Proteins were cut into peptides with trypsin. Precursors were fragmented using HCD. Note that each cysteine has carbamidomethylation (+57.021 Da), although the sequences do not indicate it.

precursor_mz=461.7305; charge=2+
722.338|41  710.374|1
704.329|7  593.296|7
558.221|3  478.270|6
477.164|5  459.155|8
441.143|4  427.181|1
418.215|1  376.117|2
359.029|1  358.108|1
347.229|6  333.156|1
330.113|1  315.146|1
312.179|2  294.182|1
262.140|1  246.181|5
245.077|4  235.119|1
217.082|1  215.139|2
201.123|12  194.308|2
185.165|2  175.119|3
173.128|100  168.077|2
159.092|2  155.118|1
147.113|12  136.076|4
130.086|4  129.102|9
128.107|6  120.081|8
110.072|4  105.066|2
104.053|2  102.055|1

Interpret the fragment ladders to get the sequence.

The precursor has m/z 461.7305 and charge 2+, which gives a neutral mass of 921.446 Da.

y-ion ladder, read starting at the C-terminus, from H2O plus a proton (19.018):
y1 147.113: +128.095 = K
y2 246.181: +99.068 = V
y3 347.229: +101.048 = T
y4 478.270: +131.041 = M
y5 593.296: +115.026 = D
y6 722.338: +129.042 = E
Between the last y ion and the whole peptide (MH+): 200.12 = a gap that could be L/I + S, or T + V

These singly charged ions give only part of the sequence: (200.12 Da)EDMTVK.

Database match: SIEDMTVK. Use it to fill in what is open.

200.12: SI, 200.116 by calculation
Its calculated mass is 921.448 Da, and the precursor gives 921.446.

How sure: 99%
Peaks accounted for: 147.113: y1, 246.181: y2, 347.229: y3, 478.270: y4, 593.296: y5, 722.338: y6, 418.215: y7²⁺, 201.123: b2, 129.102: y1-H2O, 130.086: y1-NH3, 704.329: y6-H2O, 427.181: b4-H2O, 558.221: b5-H2O, 173.128: a2, 217.082: int(ED-CO), 245.077: int(ED), 358.108: int(EDM-H2O), 376.117: int(EDM), 477.164: int(EDMT), 102.055: Imm-E, 104.053: Imm-M